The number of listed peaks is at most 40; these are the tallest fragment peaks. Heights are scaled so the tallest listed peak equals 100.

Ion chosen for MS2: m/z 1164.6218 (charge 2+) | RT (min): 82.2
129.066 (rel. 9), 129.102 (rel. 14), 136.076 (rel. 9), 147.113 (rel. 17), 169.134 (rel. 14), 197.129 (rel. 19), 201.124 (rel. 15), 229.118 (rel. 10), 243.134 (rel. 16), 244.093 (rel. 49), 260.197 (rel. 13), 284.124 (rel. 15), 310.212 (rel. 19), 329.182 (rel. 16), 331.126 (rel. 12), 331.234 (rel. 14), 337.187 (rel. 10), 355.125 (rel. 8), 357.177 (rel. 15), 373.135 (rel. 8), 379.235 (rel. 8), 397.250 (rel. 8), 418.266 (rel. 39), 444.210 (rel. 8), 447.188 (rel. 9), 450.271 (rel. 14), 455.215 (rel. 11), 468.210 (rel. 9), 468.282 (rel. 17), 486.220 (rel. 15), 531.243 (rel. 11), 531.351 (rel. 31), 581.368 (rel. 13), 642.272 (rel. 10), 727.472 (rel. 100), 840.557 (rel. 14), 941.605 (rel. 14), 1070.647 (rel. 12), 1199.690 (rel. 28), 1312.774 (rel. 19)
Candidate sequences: {"GADLESSENLIEETLPVLSALK": "90%"}
Molecular formula: C101H170N24O38 | Calculated mass: 2327.2108 Da | Error: +7.8 ppm | Explained intensity: 84% | From protein: HEAT repeat domain-containing protein (TDE_1319, Q73N37) | Protein's organism: Treponema denticola | Precursor neutral mass: 2327.229 Da
What each peak is: 129.066 is b2, 129.102 is y1-H2O, 147.113 is y1, 169.134 is int(PV-CO), 197.129 is int(PV), 201.124 is int(LS), 229.118 is int(DL), 243.134 is int(LE), 244.093 is b3, 260.197 is y2, 310.212 is int(LPV), 329.182 is a4, 331.126 is int(SEN), 331.234 is y3, 357.177 is b4, 418.266 is y4, 444.210 is int(SENL), 468.210 is b5-H2O, 468.282 is int(PVLSA), 486.220 is b5, 531.351 is y5, 581.368 is int(PVLSAL), 642.272 is b7-H2O, 727.472 is y7, 840.557 is y8, 941.605 is y9, 1070.647 is y10, 1199.690 is y11, 1312.774 is y12

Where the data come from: Taxon: Treponema denticola ATCC 35405. The sample: strain: ATCC 35405. Digestion: trypsin. Instrument: Q Exactive, HCD.